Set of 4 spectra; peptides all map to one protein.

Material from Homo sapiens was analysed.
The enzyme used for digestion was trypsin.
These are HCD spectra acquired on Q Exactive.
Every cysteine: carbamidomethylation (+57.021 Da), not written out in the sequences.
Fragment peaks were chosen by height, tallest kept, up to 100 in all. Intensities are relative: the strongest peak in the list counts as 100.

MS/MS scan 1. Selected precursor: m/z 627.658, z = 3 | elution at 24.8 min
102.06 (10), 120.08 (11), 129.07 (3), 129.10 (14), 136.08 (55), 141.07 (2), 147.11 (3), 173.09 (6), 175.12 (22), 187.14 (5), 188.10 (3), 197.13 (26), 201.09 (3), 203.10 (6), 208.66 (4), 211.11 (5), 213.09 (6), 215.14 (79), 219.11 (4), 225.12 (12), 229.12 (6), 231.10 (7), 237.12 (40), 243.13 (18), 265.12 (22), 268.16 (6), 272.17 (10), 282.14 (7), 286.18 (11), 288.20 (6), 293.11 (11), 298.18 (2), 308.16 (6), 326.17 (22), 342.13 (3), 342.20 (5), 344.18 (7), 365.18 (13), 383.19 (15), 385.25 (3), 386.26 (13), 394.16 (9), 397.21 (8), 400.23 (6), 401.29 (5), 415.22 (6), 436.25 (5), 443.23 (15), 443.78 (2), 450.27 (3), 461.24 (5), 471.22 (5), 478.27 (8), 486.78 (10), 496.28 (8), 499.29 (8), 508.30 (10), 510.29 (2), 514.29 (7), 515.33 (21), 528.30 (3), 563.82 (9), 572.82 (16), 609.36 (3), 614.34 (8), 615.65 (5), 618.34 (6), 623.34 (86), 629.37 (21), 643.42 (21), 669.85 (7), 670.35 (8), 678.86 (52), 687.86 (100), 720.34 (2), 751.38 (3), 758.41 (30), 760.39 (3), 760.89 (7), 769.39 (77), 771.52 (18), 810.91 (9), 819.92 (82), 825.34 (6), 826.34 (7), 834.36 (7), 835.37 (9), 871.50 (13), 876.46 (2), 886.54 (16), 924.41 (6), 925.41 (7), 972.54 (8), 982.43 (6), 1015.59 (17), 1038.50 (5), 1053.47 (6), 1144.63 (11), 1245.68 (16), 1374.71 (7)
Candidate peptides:
1. ELTYQ[Deamidated]TEEDKKNLLR | 99%
Ions assigned:
175.12  y1 +R
288.20  y2 +L
401.29  y3 +L
515.33  y4 +N
643.42  y5 +K
771.52  y6 +K
386.26  y6^2+
886.54  y7 +D
443.78  y7^2+
1015.59  y8 +E
508.30  y8^2+
1144.63  y9 +E
572.82  y9^2+
1245.68  y10 +T
623.34  y10^2+
1374.71  y11 +Q[Deamidated]
687.86  y11^2+
769.39  y12^2+ +Y
819.92  y13^2+ +T
876.46  y14^2+ +L
243.13  b2 +EL
344.18  b3 +T
499.29  y8-H2O^2+
563.82  y9-H2O^2+
614.34  y10-H2O^2+
678.86  y11-H2O^2+
760.39  y12-H2O^2+
760.89  y12-NH3^2+
810.91  y13-H2O^2+
225.12  b2-H2O
326.17  b3-H2O
102.06  a1
215.14  a2
203.10  internal Q[Deamidated]T-CO
213.09  internal Q[Deamidated]T-H2O
231.10  internal Q[Deamidated]T
237.12  internal TY-CO
265.12  internal TY
293.11  internal YQ[Deamidated]
394.16  internal TYQ[Deamidated]
136.08  immonium Y

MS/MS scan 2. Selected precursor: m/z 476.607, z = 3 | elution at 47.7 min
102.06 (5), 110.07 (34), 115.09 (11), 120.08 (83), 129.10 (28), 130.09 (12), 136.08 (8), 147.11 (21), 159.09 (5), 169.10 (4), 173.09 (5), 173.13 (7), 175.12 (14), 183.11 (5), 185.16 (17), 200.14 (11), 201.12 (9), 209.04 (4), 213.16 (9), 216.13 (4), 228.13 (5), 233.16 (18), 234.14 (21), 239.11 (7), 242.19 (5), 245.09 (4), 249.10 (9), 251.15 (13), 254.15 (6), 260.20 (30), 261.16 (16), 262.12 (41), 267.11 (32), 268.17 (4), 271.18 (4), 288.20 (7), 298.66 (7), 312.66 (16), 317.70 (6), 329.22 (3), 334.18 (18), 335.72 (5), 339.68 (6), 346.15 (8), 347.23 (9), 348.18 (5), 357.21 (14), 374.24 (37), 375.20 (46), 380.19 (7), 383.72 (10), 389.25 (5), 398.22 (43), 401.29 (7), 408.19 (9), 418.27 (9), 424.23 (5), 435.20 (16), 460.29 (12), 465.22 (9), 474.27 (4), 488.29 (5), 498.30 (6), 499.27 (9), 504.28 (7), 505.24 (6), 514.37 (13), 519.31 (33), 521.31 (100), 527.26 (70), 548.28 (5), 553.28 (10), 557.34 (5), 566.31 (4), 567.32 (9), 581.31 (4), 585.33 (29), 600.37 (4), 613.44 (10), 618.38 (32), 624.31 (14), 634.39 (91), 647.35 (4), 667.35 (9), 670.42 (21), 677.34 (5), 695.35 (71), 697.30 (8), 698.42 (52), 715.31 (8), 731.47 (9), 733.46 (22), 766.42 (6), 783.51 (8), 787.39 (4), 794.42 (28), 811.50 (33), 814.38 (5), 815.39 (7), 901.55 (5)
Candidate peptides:
1. FLHEPAVLFNLK | 99%
Ions assigned:
147.11  y1 +K
260.20  y2 +L
374.24  y3 +N
521.31  y4 +F
634.39  y5 +L
317.70  y5^2+
733.46  y6 +V
901.55  y8 +PA
261.16  b2 +FL
398.22  b3 +H
527.26  b4 +E
624.31  b5 +P
312.66  b5^2+
695.35  b6 +A
348.18  b6^2+
794.42  b7 +V
129.10  y1-H2O
130.09  y1-NH3
242.19  y2-H2O
357.21  y3-NH3
504.28  y4-NH3
677.34  b6-H2O
233.16  a2
499.27  a4
667.35  a6
766.42  a7
169.10  internal PA
185.16  internal VL-CO
200.14  internal NL-CO
213.16  internal VL
228.13  internal NL
239.11  internal HE-CO
249.10  internal HE-H2O
251.15  internal LH
262.12  internal FN
267.11  internal HE
268.17  internal PAV
375.20  internal LFN
380.19  internal LHE
435.20  internal HEPA
474.27  internal VLFN
488.29  internal LFNL
102.06  immonium E
110.07  immonium H
120.08  immonium F

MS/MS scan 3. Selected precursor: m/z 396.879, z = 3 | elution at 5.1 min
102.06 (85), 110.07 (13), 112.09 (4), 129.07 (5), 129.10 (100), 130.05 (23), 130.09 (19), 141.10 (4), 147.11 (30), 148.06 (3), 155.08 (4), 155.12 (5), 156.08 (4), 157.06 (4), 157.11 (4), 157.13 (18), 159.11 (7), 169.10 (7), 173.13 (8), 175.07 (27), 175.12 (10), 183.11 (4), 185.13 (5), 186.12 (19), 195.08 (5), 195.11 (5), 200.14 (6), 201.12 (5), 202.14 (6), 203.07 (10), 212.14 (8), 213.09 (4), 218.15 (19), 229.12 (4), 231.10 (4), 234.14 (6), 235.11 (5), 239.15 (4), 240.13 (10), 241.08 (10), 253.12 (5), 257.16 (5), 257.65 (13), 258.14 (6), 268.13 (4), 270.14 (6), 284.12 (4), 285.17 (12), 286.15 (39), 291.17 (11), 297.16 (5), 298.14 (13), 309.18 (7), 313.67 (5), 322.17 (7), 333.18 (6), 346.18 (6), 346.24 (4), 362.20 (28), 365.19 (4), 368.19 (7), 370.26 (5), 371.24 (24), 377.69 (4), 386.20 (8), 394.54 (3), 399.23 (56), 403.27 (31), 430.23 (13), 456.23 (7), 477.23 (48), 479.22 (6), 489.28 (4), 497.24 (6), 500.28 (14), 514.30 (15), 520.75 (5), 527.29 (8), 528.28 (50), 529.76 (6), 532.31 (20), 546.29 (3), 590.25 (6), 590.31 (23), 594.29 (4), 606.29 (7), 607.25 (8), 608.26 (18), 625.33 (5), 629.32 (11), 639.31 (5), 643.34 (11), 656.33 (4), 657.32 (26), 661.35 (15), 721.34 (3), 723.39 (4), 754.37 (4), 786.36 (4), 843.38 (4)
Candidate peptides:
1. RQ[Deamidated]LEEEGKAK | 99%
Ions assigned:
147.11  y1 +K
218.15  y2 +A
346.24  y3 +K
403.27  y4 +G
202.14  y4^2+
532.31  y5 +E
661.35  y6 +E
286.15  b2 +RQ[Deamidated]
399.23  b3 +L
528.28  b4 +E
657.32  b5 +E
786.36  b6 +E
843.38  b7 +G
129.10  y1-H2O
130.09  y1-NH3
200.14  y2-H2O
201.12  y2-NH3
514.30  y5-H2O
257.65  y5-H2O^2+
258.14  y5-NH3^2+
643.34  y6-H2O
322.17  y6-H2O^2+
639.31  b5-H2O
371.24  a3
500.28  a4
629.32  a5
257.16  internal GKA
386.20  internal EGKA
102.06  immonium E
112.09  immonium R-NH3

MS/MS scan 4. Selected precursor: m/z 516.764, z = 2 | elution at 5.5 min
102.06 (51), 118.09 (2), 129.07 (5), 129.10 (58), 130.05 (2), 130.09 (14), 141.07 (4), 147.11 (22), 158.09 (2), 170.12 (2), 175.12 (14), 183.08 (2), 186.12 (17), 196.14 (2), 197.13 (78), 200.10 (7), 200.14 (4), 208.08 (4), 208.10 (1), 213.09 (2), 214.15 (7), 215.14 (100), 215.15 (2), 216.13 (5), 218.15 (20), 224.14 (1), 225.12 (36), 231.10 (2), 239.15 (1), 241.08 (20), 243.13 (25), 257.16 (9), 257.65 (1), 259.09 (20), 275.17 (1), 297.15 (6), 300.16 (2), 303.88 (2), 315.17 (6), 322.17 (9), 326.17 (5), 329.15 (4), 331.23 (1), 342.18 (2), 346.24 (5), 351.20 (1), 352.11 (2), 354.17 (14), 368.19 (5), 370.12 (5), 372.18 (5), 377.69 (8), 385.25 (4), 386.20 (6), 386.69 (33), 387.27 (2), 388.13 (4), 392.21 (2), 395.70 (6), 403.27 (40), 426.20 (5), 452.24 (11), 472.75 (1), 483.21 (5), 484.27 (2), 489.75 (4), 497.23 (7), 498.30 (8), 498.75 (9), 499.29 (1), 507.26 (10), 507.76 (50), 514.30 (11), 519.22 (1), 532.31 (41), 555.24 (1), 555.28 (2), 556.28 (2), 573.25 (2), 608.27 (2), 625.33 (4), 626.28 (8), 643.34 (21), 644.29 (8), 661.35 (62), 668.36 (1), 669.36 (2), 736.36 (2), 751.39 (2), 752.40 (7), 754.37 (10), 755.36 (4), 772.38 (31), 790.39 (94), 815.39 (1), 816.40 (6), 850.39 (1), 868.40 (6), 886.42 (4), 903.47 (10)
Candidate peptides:
1. Q[Deamidated]LEEEGKAK | 99%
Ions assigned:
147.11  y1 +K
218.15  y2 +A
346.24  y3 +K
403.27  y4 +G
532.31  y5 +E
661.35  y6 +E
790.39  y7 +E
395.70  y7^2+
903.47  y8 +L
452.24  y8^2+
243.13  b2 +Q[Deamidated]L
372.18  b3 +E
886.42  b8
129.10  y1-H2O
130.09  y1-NH3
200.14  y2-H2O
385.25  y4-H2O
514.30  y5-H2O
257.65  y5-H2O^2+
643.34  y6-H2O
322.17  y6-H2O^2+
772.38  y7-H2O
386.69  y7-H2O^2+
225.12  b2-H2O
354.17  b3-H2O
483.21  b4-H2O
868.40  b8-H2O
102.06  a1
215.14  a2
507.76  parent-H2O^2+
186.12  internal GK
231.10  internal EE-CO
241.08  internal EE-H2O
257.16  internal GKA
259.09  internal EE
297.15  internal EGK-H2O
315.17  internal EGK
370.12  internal EEE-H2O
386.20  internal EGKA
388.13  internal EEE

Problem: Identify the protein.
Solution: Myosin-6 (MYH6, P13533).